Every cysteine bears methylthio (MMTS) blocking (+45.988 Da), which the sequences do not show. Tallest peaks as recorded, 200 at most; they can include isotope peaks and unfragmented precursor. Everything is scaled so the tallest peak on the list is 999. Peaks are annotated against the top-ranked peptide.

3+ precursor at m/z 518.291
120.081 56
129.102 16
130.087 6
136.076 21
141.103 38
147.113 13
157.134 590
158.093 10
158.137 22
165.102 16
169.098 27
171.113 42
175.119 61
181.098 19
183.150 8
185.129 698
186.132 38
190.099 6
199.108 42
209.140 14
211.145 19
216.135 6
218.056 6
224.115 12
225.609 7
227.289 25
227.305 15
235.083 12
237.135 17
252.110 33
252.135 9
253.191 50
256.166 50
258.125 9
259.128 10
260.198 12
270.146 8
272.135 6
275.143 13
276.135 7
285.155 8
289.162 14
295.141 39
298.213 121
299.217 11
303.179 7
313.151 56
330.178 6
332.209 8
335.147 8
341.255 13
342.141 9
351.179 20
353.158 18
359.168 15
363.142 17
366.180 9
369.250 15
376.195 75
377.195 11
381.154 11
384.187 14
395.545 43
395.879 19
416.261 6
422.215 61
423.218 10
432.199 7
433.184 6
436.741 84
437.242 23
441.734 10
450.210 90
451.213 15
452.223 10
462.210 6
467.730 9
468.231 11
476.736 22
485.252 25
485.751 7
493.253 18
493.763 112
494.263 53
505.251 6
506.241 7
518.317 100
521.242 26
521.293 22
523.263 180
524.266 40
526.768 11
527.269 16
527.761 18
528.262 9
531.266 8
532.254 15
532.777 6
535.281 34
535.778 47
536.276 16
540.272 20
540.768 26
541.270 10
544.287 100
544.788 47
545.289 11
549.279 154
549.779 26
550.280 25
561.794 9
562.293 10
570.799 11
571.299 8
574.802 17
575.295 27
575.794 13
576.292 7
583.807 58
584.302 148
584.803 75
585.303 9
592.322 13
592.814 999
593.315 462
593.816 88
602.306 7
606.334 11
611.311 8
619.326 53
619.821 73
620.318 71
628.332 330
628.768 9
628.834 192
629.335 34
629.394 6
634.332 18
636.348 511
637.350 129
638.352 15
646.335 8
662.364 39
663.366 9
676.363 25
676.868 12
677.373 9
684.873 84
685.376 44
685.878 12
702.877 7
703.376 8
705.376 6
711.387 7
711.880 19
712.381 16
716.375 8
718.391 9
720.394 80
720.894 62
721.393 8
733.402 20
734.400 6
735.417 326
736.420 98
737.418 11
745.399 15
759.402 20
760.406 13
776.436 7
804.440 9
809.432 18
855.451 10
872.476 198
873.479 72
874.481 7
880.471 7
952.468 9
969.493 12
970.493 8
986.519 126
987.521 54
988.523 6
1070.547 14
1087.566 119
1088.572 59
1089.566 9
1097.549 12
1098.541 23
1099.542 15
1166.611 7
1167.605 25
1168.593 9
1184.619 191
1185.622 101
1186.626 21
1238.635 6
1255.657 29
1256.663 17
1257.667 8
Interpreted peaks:
y1	175.119
y2	289.162
y3	376.195
y4	523.263
y5	636.348
y6	735.417
y7	872.476
y7(2+)	436.741
y8	986.519
y8(2+)	493.763
y9	1087.566
y9(2+)	544.287
y10	1184.619
y10(2+)	592.814
y11	1255.657
y11(2+)	628.332
y12(2+)	684.873
y13(2+)	720.394
b2	185.129
b3	298.213
b4	369.250
y1-17	158.093
y2-17	272.135
y3-17	359.168
y4-18	505.251
y4-17	506.241
y5-17	619.326
y6-17	718.391
y7-17	855.451
y8-17	969.493
y8-17(2+)	485.252
y9-17	1070.547
y9-18(2+)	535.281
y9-17(2+)	535.778
y10-18	1166.611
y10-18(2+)	583.807
y10-17(2+)	584.302
y11-17	1238.635
y11-17(2+)	619.821
y12-17(2+)	676.363
y13-18(2+)	711.387
y13-17(2+)	711.880
a2	157.134
a4	341.255
internal-AP-28	141.103
internal-AP	169.098
internal-PT-28	171.113
internal-PT-18	181.098
internal-PT	199.108
internal-HV-28	209.140
internal-NH-28	224.115
internal-HV	237.135
internal-NH	252.110
internal-APT-18	252.135
internal-ALA	256.166
internal-APT	270.146
internal-PTN-18	295.141
internal-PTN	313.151
internal-TNH-18	335.147
internal-NHV	351.179
internal-TNH	353.158
internal-APTN	384.187
internal-PTNH	450.210
internal-TNHV	452.223
internal-PTNHV	549.279
internal-PTNHVL	662.364
imm. F	120.081
a2 iso1	158.137
b2 iso1	186.132
b3 iso1	299.217
y3 iso1	377.195
y7(2+) iso1	437.242
internal-PTNH iso1	451.213
y8-17(2+) iso1	485.751
y8(2+) iso1	494.263
y4 iso1	524.266
y9-17(2+) iso1	536.276
y9(2+) iso1	544.788
y9(2+) iso2	545.289
internal-PTNHV iso1	550.280
y10-17(2+) iso1	584.803
y10-17(2+) iso2	585.303
y10(2+) iso1	593.315
y10(2+) iso2	593.816
y11-17(2+) iso1	620.318
y11(2+) iso1	628.834
y11(2+) iso2	629.335
y5 iso1	637.350
y5 iso2	638.352
internal-PTNHVL iso1	663.366
y12-17(2+) iso1	676.868
y12-17(2+) iso2	677.373
y12(2+) iso1	685.376
y12(2+) iso2	685.878
y13-17(2+) iso1	712.381
y13(2+) iso1	720.894
y13(2+) iso2	721.393
y6 iso1	736.420
y6 iso2	737.418
y7 iso1	873.479
y7 iso2	874.481
y8-17 iso1	970.493
y8 iso1	987.521
y8 iso2	988.523
y9 iso1	1088.572
y9 iso2	1089.566
y10 iso1	1185.622
y10 iso2	1186.626
y11 iso1	1256.663
y11 iso2	1257.667
Plausible peptides:
- IALAPTNHVLFSNR (prob. 99%)
Calculated mass: 1551.8522 Da
Share of listed intensity explained: 87%
Bonds covered: 13 of 13

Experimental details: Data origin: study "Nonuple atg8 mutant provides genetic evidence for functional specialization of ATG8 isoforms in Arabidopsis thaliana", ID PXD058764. Sample origin: Arabidopsis thaliana. Experimental condition: strain: Col-0; material: seedlings, 7-day-old; extract: streptavidin pull-down of biotinylated proteins, on-bead trypsin digest. The enzyme used for digestion was trypsin. Fragmentation: HCD; instrument: Orbitrap Exploris 480.